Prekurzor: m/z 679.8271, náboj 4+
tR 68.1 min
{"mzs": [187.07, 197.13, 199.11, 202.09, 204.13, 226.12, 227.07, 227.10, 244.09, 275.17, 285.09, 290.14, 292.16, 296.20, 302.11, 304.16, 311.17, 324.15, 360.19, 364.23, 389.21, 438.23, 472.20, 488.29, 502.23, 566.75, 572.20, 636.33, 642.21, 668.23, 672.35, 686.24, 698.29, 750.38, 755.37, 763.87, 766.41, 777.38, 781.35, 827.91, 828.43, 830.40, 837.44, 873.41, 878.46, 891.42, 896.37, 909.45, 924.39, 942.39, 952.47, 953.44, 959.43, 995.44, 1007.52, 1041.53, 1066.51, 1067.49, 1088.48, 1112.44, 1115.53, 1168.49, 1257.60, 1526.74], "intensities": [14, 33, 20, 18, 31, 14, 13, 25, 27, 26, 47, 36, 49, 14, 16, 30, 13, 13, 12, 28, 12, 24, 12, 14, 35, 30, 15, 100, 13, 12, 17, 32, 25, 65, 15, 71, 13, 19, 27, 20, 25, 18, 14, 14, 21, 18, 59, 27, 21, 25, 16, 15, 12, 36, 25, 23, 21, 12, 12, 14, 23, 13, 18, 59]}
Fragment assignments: y2 +GK at 204.13, y3 +A at 275.17, y4 +Y at 438.23, y6 +PT at 636.33, y7 +N at 750.38, y9 +YK at 1041.53, y11 +SE at 1257.60, y14 +PAT at 1526.74, y14^2+ at 763.87, y16^2+ +YK at 909.45, y18^2+ +PV at 1007.52, b2 +WD at 302.11, y14-NH3^2+ at 755.37, b6-NH3 at 686.24, int. NPV at 311.17, int. PVY at 360.19, int. YKP at 389.21, int. PVYK at 488.29
Sequences that fit:
1) WDTGENPVYKPATSEYKNPTYAGK (secure, 99%)
Modifications: none
Monoisotopic mass: 2715.2817 Da
Precursor mass error: -0.9 ppm
From protein: Integrin beta (MEDL_31257, A0A8S3S6M3)
Position in protein: 513-536
Organism: Mytilus edulis

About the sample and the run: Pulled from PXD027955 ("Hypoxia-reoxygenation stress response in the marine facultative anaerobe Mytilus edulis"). Sample species: Mytilus edulis. The sample: material: digestive gland mitochondria; extract: phosphoprotein enrichment; treatment: hypoxia-reoxygenation (10 min anoxia, 15 min reoxygenation). Proteins were subjected to digestion with trypsin. Acquired on Q Exactive.